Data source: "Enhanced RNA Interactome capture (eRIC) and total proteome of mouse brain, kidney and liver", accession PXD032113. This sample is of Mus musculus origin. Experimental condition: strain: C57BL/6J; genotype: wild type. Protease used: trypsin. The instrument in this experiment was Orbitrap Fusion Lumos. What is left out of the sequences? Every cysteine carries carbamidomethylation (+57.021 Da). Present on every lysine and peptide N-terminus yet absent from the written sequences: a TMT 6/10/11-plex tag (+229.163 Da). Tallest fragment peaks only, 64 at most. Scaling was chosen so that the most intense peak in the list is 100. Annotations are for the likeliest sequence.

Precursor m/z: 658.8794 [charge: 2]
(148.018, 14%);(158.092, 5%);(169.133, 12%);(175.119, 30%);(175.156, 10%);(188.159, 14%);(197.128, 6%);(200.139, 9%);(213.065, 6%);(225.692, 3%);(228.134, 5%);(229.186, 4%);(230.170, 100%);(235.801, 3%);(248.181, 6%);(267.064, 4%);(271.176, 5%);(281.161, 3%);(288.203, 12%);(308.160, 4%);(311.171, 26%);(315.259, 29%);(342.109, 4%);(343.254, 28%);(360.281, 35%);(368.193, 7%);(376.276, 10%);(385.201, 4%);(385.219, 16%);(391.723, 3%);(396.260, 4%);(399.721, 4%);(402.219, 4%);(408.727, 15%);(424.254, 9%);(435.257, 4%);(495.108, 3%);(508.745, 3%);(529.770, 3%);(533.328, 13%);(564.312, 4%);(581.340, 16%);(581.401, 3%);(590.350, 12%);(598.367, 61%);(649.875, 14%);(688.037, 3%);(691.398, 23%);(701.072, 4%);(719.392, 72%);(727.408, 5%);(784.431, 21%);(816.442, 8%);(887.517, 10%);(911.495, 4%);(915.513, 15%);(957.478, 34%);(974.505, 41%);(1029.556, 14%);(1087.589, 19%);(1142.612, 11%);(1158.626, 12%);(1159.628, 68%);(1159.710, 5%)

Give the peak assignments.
{"y1 +R": 175.119, "y2 +L": 288.203, "y5 +PVN": 598.367, "y6 +E": 727.408, "y7 +G": 784.431, "y8 +W[+3.9949]": 974.505, "b1 +L": 343.254, "b2 +W[+3.9949]": 533.328, "b3 +G": 590.350, "b4 +E": 719.392, "b5 +P": 816.442, "b6 +V": 915.513, "b7 +N": 1029.556, "y1-NH3": 158.092, "y2-NH3": 271.176, "y3-NH3": 385.219, "y5-NH3": 581.340, "y8-NH3": 957.478, "a1": 315.259, "a4": 691.398, "a6": 887.517, "precursor-H2O++": 649.875, "int. PV-CO": 169.133, "int. PV": 197.128, "int. NL-CO": 200.139, "int. NL": 228.134, "int. PVN": 311.171, "int. PVNL": 424.254, "cleaved tag": 230.170}

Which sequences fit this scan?
LW[+3.9949]GEPVNLR - fairly high, 90%